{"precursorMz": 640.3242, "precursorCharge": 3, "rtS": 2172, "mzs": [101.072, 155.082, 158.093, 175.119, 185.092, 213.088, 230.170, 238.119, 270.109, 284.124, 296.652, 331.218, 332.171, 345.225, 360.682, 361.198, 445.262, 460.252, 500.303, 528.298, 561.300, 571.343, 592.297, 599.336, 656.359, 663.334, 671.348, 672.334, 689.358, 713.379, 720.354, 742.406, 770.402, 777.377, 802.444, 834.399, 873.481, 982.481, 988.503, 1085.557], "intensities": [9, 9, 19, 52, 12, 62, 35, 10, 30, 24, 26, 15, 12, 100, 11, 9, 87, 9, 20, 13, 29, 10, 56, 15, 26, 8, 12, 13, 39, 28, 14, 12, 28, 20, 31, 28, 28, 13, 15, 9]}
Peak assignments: 101.072 [imm. Q] | 155.082 [int GP] | 158.093 [y1-NH3] | 175.119 [y1] | 185.092 [int PD-CO] | 213.088 [int PD] | 230.170 [intact tag] | 270.109 [int GPD] | 284.124 [int PDA] | 331.218 [b1] | 345.225 [y3] | 445.262 [b3] | 460.252 [y4] | 528.298 [b4-CH4SO] | 561.300 [y5] | 592.297 [b4] | 599.336 [b5-CH4SO] | 656.359 [b6-CH4SO] | 663.334 [b5] | 671.348 [y6-H2O] | 672.334 [y6-NH3] | 689.358 [y6] | 713.379 [b7-CH4SO] | 720.354 [b6] | 770.402 [b8-CH4SO] | 777.377 [b7] | 802.444 [y7] | 834.399 [b8] | 873.481 [y8] | 982.481 [b10-CH4SO] | 988.503 [y9] | 1085.557 [y10]
Plausible peptides:
* (+229.16)-TGGM(+15.99)AGGGPDALQTDGLR (prob. 99%)
Mods: a TMT 6/10/11-plex tag on the N-terminus and oxidation on M4 | Precursor error: +4.7 ppm | Intensity explained: 89% | Backbone bonds with an ion: 15 of 17 | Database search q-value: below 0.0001 | Source protein: Synaptopodin-2 (Synpo2, Q91YE8) | Position in protein: 507-524 | Organism: Mus musculus | Order taken from the database: G16-L17

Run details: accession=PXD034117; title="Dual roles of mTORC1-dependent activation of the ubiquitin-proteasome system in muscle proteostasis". The sample was sourced from Mus musculus. Recorded for this sample: material: skeletal muscle. Digested with trypsin. The instrument in this experiment was Q Exactive HF.